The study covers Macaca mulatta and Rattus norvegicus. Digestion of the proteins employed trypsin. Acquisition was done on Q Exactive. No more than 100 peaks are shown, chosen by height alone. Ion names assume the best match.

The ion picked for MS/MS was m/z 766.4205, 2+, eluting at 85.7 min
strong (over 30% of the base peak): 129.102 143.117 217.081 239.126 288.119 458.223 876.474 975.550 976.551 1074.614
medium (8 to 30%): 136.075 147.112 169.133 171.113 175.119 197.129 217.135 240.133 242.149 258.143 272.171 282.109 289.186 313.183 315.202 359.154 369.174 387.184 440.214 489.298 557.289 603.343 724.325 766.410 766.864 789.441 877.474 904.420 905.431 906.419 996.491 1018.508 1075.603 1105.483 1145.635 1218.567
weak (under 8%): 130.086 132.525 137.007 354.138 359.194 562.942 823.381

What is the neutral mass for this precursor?
Multiplying (m/z − 1.00728) by 2 gives a neutral mass of 1530.826 Da.

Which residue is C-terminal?
Lysine [K].

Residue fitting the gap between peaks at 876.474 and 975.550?
A difference of 99.076 is observed; it matches valine (V), residue mass 99.068.

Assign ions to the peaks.
y1 +K 147.112, y3 +AA 289.186, y5 +TV 489.298, y6 +N 603.343, y8 +SV 789.441, y9 +S 876.474, y10 +V 975.550, y11 +V 1074.614, y12 +A 1145.635, b2 +AV 171.113, b3 +S 258.143, b4 +E 387.184, b5 +A 458.223, b6 +V 557.289, y1-H2O 129.102, y1-NH3 130.086, b3-H2O 240.133, b4-H2O 369.174, b5-H2O 440.214, a2 143.117, int. SE 217.081, int. VAA 242.149, int. SEA 288.119, y9 M+1 877.474, y10 M+1 976.551

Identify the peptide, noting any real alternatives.
* AVSEAVVSSVNTVAAK - 99%